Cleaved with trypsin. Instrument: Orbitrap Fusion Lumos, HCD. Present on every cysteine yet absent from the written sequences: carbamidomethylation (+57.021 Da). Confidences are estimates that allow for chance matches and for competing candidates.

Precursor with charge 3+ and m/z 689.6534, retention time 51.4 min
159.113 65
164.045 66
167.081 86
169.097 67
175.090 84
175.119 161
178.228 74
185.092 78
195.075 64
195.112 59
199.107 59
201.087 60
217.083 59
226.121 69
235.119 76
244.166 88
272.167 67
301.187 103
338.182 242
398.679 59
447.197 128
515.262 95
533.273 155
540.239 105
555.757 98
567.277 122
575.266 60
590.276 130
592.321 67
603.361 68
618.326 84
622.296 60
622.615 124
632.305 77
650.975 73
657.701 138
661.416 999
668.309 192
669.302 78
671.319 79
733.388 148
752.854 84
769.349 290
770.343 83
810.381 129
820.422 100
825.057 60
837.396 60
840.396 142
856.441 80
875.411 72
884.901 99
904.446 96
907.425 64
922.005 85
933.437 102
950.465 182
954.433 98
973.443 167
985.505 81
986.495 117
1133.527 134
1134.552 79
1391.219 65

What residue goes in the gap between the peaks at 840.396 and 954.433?
gap=114.037; residue=asparagine (N); residue mass=114.043

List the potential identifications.
KFVEVMSEYNATQSDYR (99%)

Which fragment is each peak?
mz,ion
769.349,y6
338.182,y2
668.309,y5
950.465,b8
175.119,y1
840.396,y7
540.239,y4
933.437,b8-NH3
954.433,y8
603.361,b5

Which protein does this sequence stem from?
Syntaxin-1A (Stx1a, O35526), residues 126 to 142.

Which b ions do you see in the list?
b5 and b8.